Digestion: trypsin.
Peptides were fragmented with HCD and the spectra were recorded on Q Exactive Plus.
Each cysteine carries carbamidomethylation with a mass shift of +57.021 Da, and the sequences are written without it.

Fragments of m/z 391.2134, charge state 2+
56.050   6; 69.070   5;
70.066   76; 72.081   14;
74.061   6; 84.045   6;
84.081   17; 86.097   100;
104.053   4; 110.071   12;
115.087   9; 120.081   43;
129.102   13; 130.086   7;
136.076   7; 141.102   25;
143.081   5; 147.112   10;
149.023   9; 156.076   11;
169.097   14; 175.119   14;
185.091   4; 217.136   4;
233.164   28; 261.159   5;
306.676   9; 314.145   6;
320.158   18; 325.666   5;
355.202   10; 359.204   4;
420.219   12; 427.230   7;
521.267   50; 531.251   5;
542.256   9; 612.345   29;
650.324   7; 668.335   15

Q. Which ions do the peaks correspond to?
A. 86.097: L/I immonium, 521.267: y(5), 120.081: F immonium, 233.164: a(2), 668.335: y(6), 175.119: y(1), 420.219: y(4), 650.324: y(6)-H2O, 74.061: T immonium, 261.159: b(2), 325.666: y(6)-H2O^2

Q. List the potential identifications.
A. IFTGSTR - 98%

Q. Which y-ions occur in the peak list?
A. y1, y4, y5 and y6.

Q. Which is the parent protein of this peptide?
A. Brefeldin A-inhibited guanine nucleotide-exchange protein 1 (Arfgef1, G3X9K3), residues 1125 to 1131 (not unique: other genes encoding it, 1).